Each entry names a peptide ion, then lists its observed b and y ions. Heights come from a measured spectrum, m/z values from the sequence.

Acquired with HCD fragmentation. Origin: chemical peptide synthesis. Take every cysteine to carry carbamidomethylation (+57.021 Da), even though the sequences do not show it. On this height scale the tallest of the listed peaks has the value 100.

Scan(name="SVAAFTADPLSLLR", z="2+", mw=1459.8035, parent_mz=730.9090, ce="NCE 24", mz=np.array([1286.6991, 1274.7103, 1203.6732, 1173.6150, 1132.6361, 1060.5310, 985.5677, 973.4989, 884.5200, 860.4149, 813.4828, 763.3621, 698.4559, 687.3930, 648.3351, 637.8588, 602.3402, 601.4032, 577.2980, 566.8217, 493.2875, 488.3191, 476.2504, 407.2451, 401.2871, 329.1819, 288.2030, 258.1448, 187.1077, 175.1190]), ab=np.array([1, 16, 21, 1, 66, 1, 100, 1, 65, 1, 57, 9, 69, 1, 3, 9, 3, 2, 8, 12, 2, 6, 14, 1, 4, 46, 6, 55, 25, 5]), assignment=["b13", "y12", "y11", "b12", "y10", "b11", "y9", "b10", "y8", "b9", "y7", "b8", "y6", "y13^2+", "b7", "y12^2+", "y11^2+", "y5", "b6", "y10^2+", "y9^2+", "y4", "b5", "y7^2+", "y3", "b4", "y2", "b3", "b2", "y1"])

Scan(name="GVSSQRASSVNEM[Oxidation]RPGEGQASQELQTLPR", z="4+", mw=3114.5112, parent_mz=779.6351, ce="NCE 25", mz=np.array([1251.5856, 1195.0435, 1142.6165, 1130.5222, 1079.0212, 1071.5793, 1066.4929, 1022.9769, 987.4583, 987.1477, 984.5472, 959.4905, 958.1370, 923.4290, 911.0948, 894.9183, 883.9608, 860.4221, 856.4887, 830.3970, 797.0314, 754.0172, 753.3599, 727.4461, 711.3310, 682.3204, 675.3093, 658.6413, 615.9551, 614.3621, 601.7916, 537.2703, 536.2933, 486.3035, 480.2489, 430.7147, 385.2558, 364.2267, 272.1717, 244.1292, 175.1190, 157.0972]), ab=np.array([20, 45, 6, 23, 11, 20, 32, 56, 87, 14, 25, 12, 7, 13, 11, 22, 5, 4, 59, 6, 39, 8, 35, 64, 10, 27, 8, 14, 6, 100, 6, 7, 6, 70, 4, 5, 30, 9, 96, 5, 11, 15]), assignment=["b24^2+", "b23^2+", "y10", "b22^2+", "y19^2+", "y9", "b21^2+", "b20^2+", "b19^2+", "y27^3+", "y8", "b10", "y26^3+", "b18^2+", "b26^3+", "b17^2+", "y16^2+", "b9", "y7", "b16^2+", "b23^3+", "b22^3+", "b14^2+", "y6", "b21^3+", "b20^3+", "b13^2+", "b19^3+", "b18^3+", "y5", "b12^2+", "b11^2+", "y9^2+", "y4", "b10^2+", "b9^2+", "y3", "y6^2+", "y2", "b3", "y1", "b2"])

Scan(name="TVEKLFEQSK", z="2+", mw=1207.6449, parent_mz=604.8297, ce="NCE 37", mz=np.array([1107.6045, 1008.5360, 879.4935, 847.4560, 751.3985, 718.4134, 638.3144, 571.3450, 554.3058, 504.7717, 491.2460, 458.2609, 440.2504, 362.2034, 330.1660, 234.1448, 201.1234, 147.1128]), ab=np.array([2, 70, 50, 4, 100, 6, 95, 18, 7, 9, 44, 6, 17, 33, 13, 50, 95, 23]), assignment=["y9", "y8", "y7", "b7", "y6", "b6", "y5", "b5", "y9^2+", "y8^2+", "y4", "b4", "y7^2+", "y3", "b3", "y2", "b2", "y1"])

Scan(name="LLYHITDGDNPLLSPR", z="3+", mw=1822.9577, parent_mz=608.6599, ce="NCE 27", mz=np.array([1352.6844, 1142.5476, 1028.5048, 913.4778, 856.4564, 855.9441, 799.4021, 796.4676, 776.9039, 741.4294, 717.8704, 682.4246, 676.8459, 640.3817, 620.3038, 585.3719, 571.7775, 527.2977, 514.7560, 472.2878, 457.2425, 456.2509, 428.7318, 398.7374, 359.2037, 341.7159, 272.1717, 236.6475, 227.1754, 175.1190]), ab=np.array([1, 54, 22, 3, 7, 1, 3, 3, 1, 5, 1, 54, 2, 11, 11, 38, 19, 9, 5, 100, 2, 1, 1, 5, 45, 75, 10, 1, 7, 3]), assignment=["b12", "b10", "b9", "b8", "b7", "y15^2+", "y14^2+", "y7", "b14^2+", "b6", "y13^2+", "y6", "b12^2+", "b5", "b11^2+", "y5", "b10^2+", "b4", "b9^2+", "y4", "b8^2+", "y8^2+", "b7^2+", "y7^2+", "y3", "y6^2+", "y2", "y4^2+", "b2", "y1"])

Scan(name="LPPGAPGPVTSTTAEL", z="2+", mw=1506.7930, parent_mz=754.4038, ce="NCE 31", mz=np.array([1247.6631, 1176.6259, 1075.5782, 1072.5521, 974.5306, 887.4985, 786.4509, 590.3297, 436.2554, 365.2183, 261.1445, 211.1441, 132.1019]), ab=np.array([20, 11, 11, 33, 10, 24, 54, 13, 100, 10, 11, 58, 17]), assignment=["b14", "b13", "b12", "y11", "b11", "b10", "b9", "b7", "b5", "b4", "y2", "b2", "y1"])

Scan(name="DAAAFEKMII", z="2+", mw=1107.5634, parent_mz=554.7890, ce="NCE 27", mz=np.array([977.4761, 864.3920, 780.4324, 733.3515, 258.1085, 245.1860, 187.0713, 132.1019]), ab=np.array([29, 100, 41, 23, 76, 42, 58, 74]), assignment=["b9", "b8", "y6", "b7", "b3", "y2", "b2", "y1"])

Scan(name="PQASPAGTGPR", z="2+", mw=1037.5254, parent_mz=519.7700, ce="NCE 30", mz=np.array([941.4799, 813.4213, 742.3842, 655.3522, 487.2623, 384.1878, 328.1797, 297.1557, 226.1186]), ab=np.array([17, 100, 35, 71, 8, 21, 9, 30, 76]), assignment=["y10", "y9", "y8", "y7", "y5", "b4", "y7^2+", "b3", "b2"])

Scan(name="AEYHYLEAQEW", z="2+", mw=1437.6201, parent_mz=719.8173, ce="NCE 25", mz=np.array([1234.5375, 1105.4949, 977.4363, 906.3992, 777.3566, 664.2725, 662.2780, 619.7775, 617.7724, 553.2511, 533.2354, 501.2092, 489.2218, 462.1983, 453.7032, 364.1503, 334.1397, 205.0972, 201.0870]), ab=np.array([100, 84, 72, 81, 44, 34, 2, 1, 21, 20, 6, 15, 16, 6, 5, 1, 28, 78, 9]), assignment=["b10", "b9", "b8", "b7", "b6", "b5", "y5", "y9^2+", "b10^2+", "b9^2+", "y4", "b4", "b8^2+", "y3", "b7^2+", "b3", "y2", "y1", "b2"])

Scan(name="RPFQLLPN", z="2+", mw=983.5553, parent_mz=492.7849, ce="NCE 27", mz=np.array([755.4563, 642.3722, 529.2881, 378.2318, 343.1976, 321.6897, 265.1477, 230.1135, 133.0608]), ab=np.array([100, 21, 5, 2, 2, 3, 3, 97, 4]), assignment=["b6", "b5", "b4", "b6^2+", "y3", "b5^2+", "b4^2+", "y2", "y1"])

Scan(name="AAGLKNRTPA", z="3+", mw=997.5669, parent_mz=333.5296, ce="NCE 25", mz=np.array([686.3944, 558.2994, 464.2722, 428.7536, 400.2429, 343.7008, 187.1077, 143.0815]), ab=np.array([21, 35, 92, 100, 19, 32, 31, 20]), assignment=["y6", "y5", "y9^2+", "y8^2+", "y7^2+", "y6^2+", "y2", "b2"])

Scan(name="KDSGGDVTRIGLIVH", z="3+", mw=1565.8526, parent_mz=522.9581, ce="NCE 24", mz=np.array([719.8860, 706.3988, 662.3726, 656.8646, 618.8566, 600.3226, 560.2311, 504.3217, 368.2292, 255.1452, 244.1292, 156.0768]), ab=np.array([100, 74, 45, 39, 7, 11, 11, 25, 3, 12, 7, 85]), assignment=["y14^2+", "b14^2+", "y13^2+", "b13^2+", "y12^2+", "b12^2+", "b6", "y9^2+", "y3", "y2", "b2", "y1"])

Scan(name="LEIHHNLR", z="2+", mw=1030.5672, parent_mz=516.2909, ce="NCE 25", mz=np.array([789.4478, 744.3787, 676.3638, 630.3358, 539.3049, 493.2769, 459.7488, 402.2459, 395.2275, 356.2180, 338.6855, 288.2030, 247.1421, 243.1339, 175.1190]), ab=np.array([22, 3, 45, 4, 59, 24, 19, 19, 100, 3, 55, 2, 2, 34, 11]), assignment=["y6", "b6", "y5", "b5", "y4", "b4", "y7^2+", "y3", "y6^2+", "b3", "y5^2+", "y2", "b4^2+", "b2", "y1"])